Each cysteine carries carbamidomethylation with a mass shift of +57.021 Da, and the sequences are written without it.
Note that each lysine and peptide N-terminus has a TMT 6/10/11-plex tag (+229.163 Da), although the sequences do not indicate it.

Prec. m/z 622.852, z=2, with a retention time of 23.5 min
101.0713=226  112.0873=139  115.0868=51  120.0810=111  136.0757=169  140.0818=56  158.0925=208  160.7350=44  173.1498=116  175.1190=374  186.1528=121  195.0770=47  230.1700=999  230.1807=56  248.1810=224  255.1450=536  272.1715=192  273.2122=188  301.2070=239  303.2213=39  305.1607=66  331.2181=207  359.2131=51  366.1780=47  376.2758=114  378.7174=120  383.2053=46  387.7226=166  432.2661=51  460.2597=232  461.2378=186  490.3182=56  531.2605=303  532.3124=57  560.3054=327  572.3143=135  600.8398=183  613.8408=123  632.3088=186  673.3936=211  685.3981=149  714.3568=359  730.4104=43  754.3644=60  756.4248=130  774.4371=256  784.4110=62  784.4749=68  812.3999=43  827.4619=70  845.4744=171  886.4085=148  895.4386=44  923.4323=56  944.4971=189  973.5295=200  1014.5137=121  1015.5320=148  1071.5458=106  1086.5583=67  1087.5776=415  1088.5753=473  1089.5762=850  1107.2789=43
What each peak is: 101.07 is immonium Q, 112.09 is immonium R-NH3, 158.09 is y1-NH3, 175.12 is y1, 230.17 is tag ion, 255.15 is y2-NH3, 272.17 is y2, 273.21 is a1, 301.21 is b1, 383.21 is y3-NH3, 461.24 is b2, 532.31 is a3, 560.31 is b3, 572.31 is y5, 613.84 is precursor-H2O++, 673.39 is b4, 685.40 is y6, 756.42 is b5-H2O, 774.44 is b5, 827.46 is b6-H2O, 845.47 is b6, 944.50 is y8, 973.53 is b7
First choice: ACVLTAQPR
Probability: 99%
Intensity explained: 47%
Backbone bonds with an ion: 8 of 8
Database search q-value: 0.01
Source protein: Elongation factor 2 (EF2, I0CF14)
Protein positions: 717-725
Neutral mass: 1243.689 Da
Order not shown by the fragments: none

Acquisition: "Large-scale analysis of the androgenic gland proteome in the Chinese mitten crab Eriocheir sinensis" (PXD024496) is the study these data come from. This one is from Eriocheir sinensis. Experimental condition: material: androgenic gland. Proteins were proteolysed with trypsin. Run on Q Exactive HF, fragmented with HCD.